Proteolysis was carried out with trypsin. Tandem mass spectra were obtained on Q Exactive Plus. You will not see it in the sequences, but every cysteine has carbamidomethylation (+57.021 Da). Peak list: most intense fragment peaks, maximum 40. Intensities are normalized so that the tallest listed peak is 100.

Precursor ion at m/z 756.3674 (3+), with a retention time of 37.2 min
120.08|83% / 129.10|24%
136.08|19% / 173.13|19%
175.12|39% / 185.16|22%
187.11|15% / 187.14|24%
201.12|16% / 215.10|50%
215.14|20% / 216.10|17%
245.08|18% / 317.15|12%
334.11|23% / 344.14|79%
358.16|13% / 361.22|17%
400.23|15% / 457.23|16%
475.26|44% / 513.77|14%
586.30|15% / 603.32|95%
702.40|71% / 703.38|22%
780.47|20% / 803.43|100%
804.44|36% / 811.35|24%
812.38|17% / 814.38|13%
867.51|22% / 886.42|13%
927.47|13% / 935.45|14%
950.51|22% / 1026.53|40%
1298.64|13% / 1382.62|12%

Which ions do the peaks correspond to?
803.43 y(7) | 603.32 y(5) | 120.08 F immonium | 344.14 b(3) | 702.40 y(6) | 215.10 b(2) | 475.26 y(4) | 175.12 y(1) | 187.14 int. TI-CO | 950.51 y(8) | 215.14 int. TI | 173.13 int. IS-CO | 245.08 int. DE | 216.10 int. SQ | 361.22 y(3) | 201.12 int. IS | 457.23 b(4) | 586.30 y(5)-NH3 | 187.11 a(2) | 358.16 int. DEI | 317.15 int. SQT

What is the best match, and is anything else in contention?
VDEISQTIDSDNFTVQNSVR
Probability correct: 0.99

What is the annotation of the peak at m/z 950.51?
What appears at m/z 950.51 is y(8), namely the last 8 residues (FTVQNSVR), charge 1+.

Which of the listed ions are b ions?
b2, b3 and b4.

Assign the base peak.
m/z 803.43 is labelled y(7), which refers to the last 7 residues (TVQNSVR), charge 1+.